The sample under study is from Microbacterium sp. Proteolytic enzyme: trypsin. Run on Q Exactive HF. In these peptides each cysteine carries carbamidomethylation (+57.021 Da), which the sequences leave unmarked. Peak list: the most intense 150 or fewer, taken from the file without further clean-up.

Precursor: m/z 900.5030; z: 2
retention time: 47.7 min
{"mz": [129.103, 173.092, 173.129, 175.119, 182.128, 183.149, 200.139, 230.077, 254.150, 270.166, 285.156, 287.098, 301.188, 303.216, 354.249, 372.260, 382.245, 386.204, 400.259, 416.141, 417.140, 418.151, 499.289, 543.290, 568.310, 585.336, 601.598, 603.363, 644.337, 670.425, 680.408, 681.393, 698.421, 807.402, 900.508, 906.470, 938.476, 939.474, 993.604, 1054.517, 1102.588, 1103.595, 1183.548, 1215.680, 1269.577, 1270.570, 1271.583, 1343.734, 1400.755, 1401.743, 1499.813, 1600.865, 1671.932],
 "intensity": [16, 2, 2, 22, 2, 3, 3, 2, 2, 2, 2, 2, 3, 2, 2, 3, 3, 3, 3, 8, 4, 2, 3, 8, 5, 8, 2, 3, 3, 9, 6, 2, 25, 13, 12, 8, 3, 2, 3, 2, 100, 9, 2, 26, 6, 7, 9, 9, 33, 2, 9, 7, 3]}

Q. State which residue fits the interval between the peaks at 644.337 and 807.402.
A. A residue mass of 163.063, that of tyrosine (Y), matches the observed gap of 163.065.

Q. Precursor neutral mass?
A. That works out to 1798.991 Da: (m/z − 1.00728) × 2.

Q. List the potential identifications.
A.
  KATVGQLPVVYTGPVDR - 99%

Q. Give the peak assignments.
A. 173.09: int AT, 175.12: y1+, 182.13: b2-H2O+, 200.14: b2+, 254.15: int GPV, 285.16: int VGQ, 301.19: b3+, 372.26: a4+, 382.25: b4-H2O+, 386.20: int TVGQ, 400.26: b4+, 543.29: y5+, 568.31: b6-NH3+, 585.34: b6+, 644.34: y6+, 670.43: a7+, 680.41: b7-H2O+, 681.39: b7-NH3+, 698.42: b7+, 807.40: y7+, 900.51: precursor++, 906.47: y8+, 993.60: b10+, 1102.59: y10+, 1103.60: y10+ isotope, 1215.68: y11+, 1343.73: y12+, 1400.76: y13+, 1499.81: y14+, 1600.87: y15+

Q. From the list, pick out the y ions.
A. y1, y5, y6, y7, y8, y10, y11, y12, y13, y14 and y15.

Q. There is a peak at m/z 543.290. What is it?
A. The m/z 543.290 peak is y5+, meaning the last 5 residues (GPVDR), charge 1+.

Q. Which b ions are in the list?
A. b2, b3, b4, b6, b7 and b10.